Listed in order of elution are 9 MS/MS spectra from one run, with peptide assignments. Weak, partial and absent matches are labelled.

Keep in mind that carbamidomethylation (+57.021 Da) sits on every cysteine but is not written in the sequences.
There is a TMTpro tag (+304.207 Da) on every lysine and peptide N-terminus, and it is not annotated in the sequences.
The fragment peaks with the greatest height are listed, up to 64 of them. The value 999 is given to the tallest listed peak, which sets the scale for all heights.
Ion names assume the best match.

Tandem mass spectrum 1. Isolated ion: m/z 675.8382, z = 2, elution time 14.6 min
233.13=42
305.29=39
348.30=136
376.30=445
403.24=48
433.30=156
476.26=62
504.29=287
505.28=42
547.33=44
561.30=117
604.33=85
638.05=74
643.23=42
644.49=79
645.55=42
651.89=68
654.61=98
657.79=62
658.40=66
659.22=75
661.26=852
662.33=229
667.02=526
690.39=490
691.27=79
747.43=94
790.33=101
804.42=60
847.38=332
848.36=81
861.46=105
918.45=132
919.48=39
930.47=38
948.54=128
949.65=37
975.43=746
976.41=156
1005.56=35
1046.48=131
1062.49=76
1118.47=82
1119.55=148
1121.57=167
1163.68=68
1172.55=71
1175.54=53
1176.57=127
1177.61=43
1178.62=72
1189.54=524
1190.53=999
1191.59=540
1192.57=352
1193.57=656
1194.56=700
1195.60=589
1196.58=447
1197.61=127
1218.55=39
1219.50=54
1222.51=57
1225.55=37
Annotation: 403.24 = y5; 547.33 = y7 +GS; 604.33 = y8 +G; 661.26 = y9 +G; 790.33 = y10 +E; 847.38 = y11 +G; 918.45 = y12 +A; 975.43 = y13 +G; 376.30 = b1 +A; 433.30 = b2 +G; 504.29 = b3 +A; 561.30 = b4 +G; 690.39 = b5 +E; 747.43 = b6 +G; 804.42 = b7 +G; 861.46 = b8 +G; 948.54 = b9 +S; 1005.56 = b10 +G; 1062.49 = b11 +G; 1119.55 = b12 +G; 1176.57 = b13 +G; 643.23 = y9-18; 930.47 = b9-18; 348.30 = a1; 476.26 = a3; 667.02 = prec-18^2+; 505.28 = b3 iso1; 662.33 = y9 iso1; 691.27 = b5 iso1; 848.36 = y11 iso1; 919.48 = y12 iso1; 949.65 = b9 iso1; 976.41 = y13 iso1; 1177.61 = b13 iso1
Assignment: AGAGEGGGSGGGGR, 99%
Molecular formula: C46[13C]7H88N18[15N]2O21; Theoretical neutral mass: 1349.6608 Da; Share of listed intensity explained: 49%; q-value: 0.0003

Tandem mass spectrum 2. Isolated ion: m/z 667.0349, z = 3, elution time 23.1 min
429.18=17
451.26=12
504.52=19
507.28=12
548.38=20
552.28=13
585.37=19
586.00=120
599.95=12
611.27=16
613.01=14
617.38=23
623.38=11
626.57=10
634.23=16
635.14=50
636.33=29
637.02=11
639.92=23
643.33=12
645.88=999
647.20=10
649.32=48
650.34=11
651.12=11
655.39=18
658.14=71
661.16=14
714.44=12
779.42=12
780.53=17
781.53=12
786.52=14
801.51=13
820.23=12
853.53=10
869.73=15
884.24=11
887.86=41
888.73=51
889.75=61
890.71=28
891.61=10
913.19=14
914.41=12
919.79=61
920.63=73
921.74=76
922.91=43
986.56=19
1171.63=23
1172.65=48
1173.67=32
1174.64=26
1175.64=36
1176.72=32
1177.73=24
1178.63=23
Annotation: 617.38 = y5
Assignment: KM[Oxidation]EGQSPQQVSR, 90%
Molecular formula: C71[13C]14H145N21[15N]4O27S; Theoretical neutral mass: 1998.0814 Da; Share of listed intensity explained: 1%; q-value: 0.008

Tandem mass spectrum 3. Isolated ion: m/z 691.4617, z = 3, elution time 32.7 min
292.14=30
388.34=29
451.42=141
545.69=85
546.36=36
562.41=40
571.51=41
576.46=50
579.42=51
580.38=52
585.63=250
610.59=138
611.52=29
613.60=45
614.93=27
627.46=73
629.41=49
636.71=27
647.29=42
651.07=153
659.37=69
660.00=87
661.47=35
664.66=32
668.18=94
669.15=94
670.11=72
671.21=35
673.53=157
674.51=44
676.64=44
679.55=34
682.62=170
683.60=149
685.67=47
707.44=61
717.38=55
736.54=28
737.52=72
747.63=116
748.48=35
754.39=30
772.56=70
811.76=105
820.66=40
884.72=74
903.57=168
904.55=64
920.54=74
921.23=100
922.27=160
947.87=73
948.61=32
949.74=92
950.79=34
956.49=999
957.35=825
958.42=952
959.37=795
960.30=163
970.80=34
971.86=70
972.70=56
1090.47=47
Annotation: 451.42 = y1 +K; 579.42 = y2 +Q; 707.44 = y3 +Q; 903.57 = y5 +PV; 737.52 = b1 +K; 585.63 = b2^2+ +K; 747.63 = b5^2+ +PVQ; 811.76 = b6^2+ +Q; 904.55 = y5 iso1
Assignment: KKPVQQK, 90%
Molecular formula: C70[13C]28H170N16[15N]8O22; Theoretical neutral mass: 2071.3624 Da; Share of listed intensity explained: 13%; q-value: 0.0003

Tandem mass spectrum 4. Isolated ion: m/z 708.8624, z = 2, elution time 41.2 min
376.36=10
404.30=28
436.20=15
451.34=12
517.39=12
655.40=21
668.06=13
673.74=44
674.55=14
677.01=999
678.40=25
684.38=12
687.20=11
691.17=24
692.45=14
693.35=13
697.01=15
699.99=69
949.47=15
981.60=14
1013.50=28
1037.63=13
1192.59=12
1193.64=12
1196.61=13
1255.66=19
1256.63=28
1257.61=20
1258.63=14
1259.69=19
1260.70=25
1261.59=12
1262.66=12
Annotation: 1013.50 = y8; 404.30 = b1 +V; 699.99 = prec-18^2+
Assignment: VLSM[Oxidation]TETCR, 90%
Molecular formula: C51[13C]7H102N14[15N]2O20S2; Theoretical neutral mass: 1415.7073 Da; Share of listed intensity explained: 8%; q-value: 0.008

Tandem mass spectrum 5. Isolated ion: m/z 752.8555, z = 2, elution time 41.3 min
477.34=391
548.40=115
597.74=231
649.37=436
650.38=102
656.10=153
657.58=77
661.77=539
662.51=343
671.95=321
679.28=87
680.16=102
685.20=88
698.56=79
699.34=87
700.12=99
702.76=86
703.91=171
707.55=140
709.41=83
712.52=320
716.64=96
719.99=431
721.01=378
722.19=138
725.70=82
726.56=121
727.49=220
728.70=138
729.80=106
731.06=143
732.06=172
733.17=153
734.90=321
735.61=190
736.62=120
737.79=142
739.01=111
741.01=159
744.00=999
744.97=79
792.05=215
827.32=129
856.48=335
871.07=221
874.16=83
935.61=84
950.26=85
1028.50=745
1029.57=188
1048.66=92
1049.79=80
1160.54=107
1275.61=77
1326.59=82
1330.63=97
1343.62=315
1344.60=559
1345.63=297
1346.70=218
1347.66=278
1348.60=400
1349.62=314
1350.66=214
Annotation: 649.37 = y6; 1028.50 = y9 +SYE; 477.34 = b2 +GD; 727.49 = b4 +SY; 856.48 = b5 +E; 1160.54 = b8 +SGC; 1330.63 = b10 +LG; 709.41 = b4-18; 699.34 = a4; 744.00 = prec-18^2+; 650.38 = y6 iso1; 1029.57 = y9 iso1
Assignment: GDSYESGCLGR, 99%
Molecular formula: C55[13C]7H98N16[15N]2O23S; Theoretical neutral mass: 1503.6948 Da; Share of listed intensity explained: 28%; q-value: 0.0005

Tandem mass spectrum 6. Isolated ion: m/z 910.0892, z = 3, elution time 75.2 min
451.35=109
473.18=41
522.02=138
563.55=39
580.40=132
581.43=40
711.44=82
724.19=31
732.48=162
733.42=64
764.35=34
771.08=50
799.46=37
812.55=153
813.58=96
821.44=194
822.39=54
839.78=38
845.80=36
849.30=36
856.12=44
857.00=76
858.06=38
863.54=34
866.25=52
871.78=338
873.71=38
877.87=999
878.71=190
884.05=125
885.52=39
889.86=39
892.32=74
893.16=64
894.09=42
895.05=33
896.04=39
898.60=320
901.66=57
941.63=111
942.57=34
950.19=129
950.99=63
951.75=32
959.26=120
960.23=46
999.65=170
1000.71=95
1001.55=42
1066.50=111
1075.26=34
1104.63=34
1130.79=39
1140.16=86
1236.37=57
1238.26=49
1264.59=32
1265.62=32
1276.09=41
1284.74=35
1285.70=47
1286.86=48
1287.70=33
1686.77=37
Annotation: 451.35 = y1 +K; 580.40 = y2 +E; 711.44 = y3 +M; 812.55 = y4 +T; 941.63 = y5 +E; 1104.63 = y6 +Y; 1264.59 = y7 +C; 1686.77 = y11; 901.66 = y12^2+ +D; 522.02 = b6^2+; 959.26 = b13^2+; 732.48 = b4-98; 764.35 = b11-98^2+; 885.52 = b12-18^2+; 950.19 = y13^2+ or b13-18^2+; 877.87 = prec-98^3+; 581.43 = y2 iso1; 733.42 = b4-98 iso1; 813.58 = y4 iso1; 942.57 = y5 iso1; 1265.62 = y7 iso1
Assignment: TTRS[Phospho]PDTSAYCYETMEK, 65% / TTRSPDTS[Phospho]AYCYETMEK, 10% / T[Phospho]TRSPDTSAYCYETMEK, 10% / TT[Phospho]RSPDTSAYCYETMEK, 5%

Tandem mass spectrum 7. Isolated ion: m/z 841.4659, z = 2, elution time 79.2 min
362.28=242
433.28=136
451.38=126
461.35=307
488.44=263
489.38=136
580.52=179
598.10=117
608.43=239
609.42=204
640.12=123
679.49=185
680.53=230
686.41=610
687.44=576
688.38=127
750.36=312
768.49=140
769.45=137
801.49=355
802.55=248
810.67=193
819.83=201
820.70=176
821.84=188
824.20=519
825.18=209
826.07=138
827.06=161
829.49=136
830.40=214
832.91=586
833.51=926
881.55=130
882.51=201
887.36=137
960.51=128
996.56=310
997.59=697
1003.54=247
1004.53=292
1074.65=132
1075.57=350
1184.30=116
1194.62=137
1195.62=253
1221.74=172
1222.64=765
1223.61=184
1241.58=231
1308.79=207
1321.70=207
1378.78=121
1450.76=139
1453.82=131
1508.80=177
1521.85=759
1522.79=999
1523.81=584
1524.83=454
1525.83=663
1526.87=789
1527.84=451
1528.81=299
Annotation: 488.44 = y4; 1003.54 = y9; 1074.65 = y10 +A; 1221.74 = y11 +F; 362.28 = b1 +G; 461.35 = b2 +V; 608.43 = b3 +F; 679.49 = b4 +A; 1194.62 = b9; 433.28 = a2; 580.52 = a3; 832.91 = prec-18^2+
Assignment: GVFAGNSQELSIR, 90%
Molecular formula: C67[13C]7H121N19[15N]2O23; Theoretical neutral mass: 1680.9120 Da; Share of listed intensity explained: 15%; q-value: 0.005

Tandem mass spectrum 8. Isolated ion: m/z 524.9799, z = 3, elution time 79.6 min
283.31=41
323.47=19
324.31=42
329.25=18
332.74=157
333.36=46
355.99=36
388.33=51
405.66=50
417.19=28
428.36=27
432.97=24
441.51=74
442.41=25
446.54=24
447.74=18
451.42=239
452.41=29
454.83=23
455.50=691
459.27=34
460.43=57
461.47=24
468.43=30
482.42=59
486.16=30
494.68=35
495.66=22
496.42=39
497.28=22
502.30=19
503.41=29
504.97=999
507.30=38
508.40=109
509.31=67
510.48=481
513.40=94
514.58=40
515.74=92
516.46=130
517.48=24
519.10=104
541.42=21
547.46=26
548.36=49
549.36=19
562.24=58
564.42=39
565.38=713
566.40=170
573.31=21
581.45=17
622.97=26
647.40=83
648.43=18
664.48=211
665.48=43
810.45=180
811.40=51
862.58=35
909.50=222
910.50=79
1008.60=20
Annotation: 451.42 = y1 +K; 565.38 = y2 +N; 664.48 = y3 +V; 332.74 = y3^2+; 468.43 = b1 +Y; 581.45 = b2 +L; 810.45 = b4 +DN; 909.50 = b5 +V; 455.50 = b5^2+; 1008.60 = b6 +V; 504.97 = b6^2+; 548.36 = y2-17; 647.40 = y3-17; 519.10 = prec-18^3+; 452.41 = y1 iso1; 549.36 = y2-17 iso1; 566.40 = y2 iso1; 648.43 = y3-17 iso1; 665.48 = y3 iso1; 811.40 = b4 iso1; 910.50 = b5 iso1
Assignment: YLDNVVNK, 99%
Molecular formula: C59[13C]14H119N13[15N]4O20; Theoretical neutral mass: 1571.9168 Da; Share of listed intensity explained: 65%; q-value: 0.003

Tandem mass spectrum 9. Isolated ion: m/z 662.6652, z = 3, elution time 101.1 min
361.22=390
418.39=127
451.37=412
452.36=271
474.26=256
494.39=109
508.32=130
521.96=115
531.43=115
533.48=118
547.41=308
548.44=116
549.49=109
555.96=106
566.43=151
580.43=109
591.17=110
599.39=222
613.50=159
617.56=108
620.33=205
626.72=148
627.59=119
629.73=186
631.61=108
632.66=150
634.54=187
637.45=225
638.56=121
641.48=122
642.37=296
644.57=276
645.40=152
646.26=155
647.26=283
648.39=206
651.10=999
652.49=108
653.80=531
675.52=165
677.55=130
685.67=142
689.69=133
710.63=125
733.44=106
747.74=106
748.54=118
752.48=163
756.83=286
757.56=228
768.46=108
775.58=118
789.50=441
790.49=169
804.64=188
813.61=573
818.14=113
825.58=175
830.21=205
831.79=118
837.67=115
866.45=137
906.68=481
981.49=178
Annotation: 361.22 = y2 +WR; 474.26 = y3 +L; 637.45 = y4 +Y; 752.48 = y5 +D; 866.45 = y6 +N; 981.49 = y7 +D; 555.96 = y8^2+ +E; 599.39 = y9^2+ +S; 418.39 = b1 +I; 547.41 = b2 +E; 789.50 = b4 +LE; 675.52 = b9^2+; 813.61 = b11^2+ +YL; 906.68 = b12^2+ +W; 620.33 = y4-17; 548.44 = b2 iso1; 638.56 = y4 iso1; 790.49 = b4 iso1
Assignment: IELESEDNDYLWR, 99%
Molecular formula: C82[13C]7H133N19[15N]2O30; Theoretical neutral mass: 1984.9703 Da; Share of listed intensity explained: 34%; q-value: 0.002

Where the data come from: Sample species: Rattus norvegicus. The sample: material: neurointermediate lobe of pituitary; strain: Sprague Dawley; fraction: 12. Protease for the digest: trypsin. The peptide ions were fragmented by CID; the mass spectrometer was Orbitrap Fusion Lumos. Expect fragment mass errors of up to 0.5 m/z.